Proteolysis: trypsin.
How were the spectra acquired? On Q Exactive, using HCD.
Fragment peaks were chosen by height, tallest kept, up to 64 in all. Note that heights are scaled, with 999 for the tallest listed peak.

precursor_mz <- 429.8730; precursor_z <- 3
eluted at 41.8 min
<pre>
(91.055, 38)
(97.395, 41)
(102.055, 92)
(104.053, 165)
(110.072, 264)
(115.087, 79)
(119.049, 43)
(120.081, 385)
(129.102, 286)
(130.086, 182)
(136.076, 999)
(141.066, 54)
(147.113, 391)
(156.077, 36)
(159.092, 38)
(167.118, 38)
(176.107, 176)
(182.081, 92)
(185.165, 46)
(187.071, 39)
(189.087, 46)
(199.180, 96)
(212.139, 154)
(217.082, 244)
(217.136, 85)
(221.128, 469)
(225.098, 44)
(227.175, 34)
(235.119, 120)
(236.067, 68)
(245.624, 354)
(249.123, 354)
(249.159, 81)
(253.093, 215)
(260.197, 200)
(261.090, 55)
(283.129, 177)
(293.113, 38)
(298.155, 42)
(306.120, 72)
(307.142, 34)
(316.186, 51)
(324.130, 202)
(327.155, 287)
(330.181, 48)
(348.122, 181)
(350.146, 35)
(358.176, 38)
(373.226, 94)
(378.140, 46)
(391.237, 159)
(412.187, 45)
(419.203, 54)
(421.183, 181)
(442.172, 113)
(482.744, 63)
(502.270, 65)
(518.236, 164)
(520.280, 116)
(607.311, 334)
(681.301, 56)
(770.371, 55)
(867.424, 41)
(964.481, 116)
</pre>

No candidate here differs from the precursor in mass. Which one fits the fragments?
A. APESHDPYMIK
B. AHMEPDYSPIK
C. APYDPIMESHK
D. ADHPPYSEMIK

D - ADHPPYSEMIK. Matched b and y ion counts: 3 for A, 2 for B, 1 for C and 14 for D.

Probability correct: 99%
Fragment assignments:
102.06  E immonium
104.05  M immonium
110.07  H immonium
129.10  y1-H2O
130.09  y1-NH3
136.08  Y immonium
147.11  y1
187.07  b2
189.09  internal SE-CO
217.08  internal SE
225.10  internal DH-CO
235.12  internal HP
253.09  internal DH
260.20  y2
261.09  internal EM
306.12  b3-H2O
324.13  b3
348.12  internal SEM
350.15  internal DHP
358.18  internal PPY
373.23  y3-H2O
391.24  y3
421.18  b4
482.74  y8++
502.27  y4-H2O
518.24  b5
520.28  y4
607.31  y5
681.30  b6
770.37  y6
867.42  y7
964.48  y8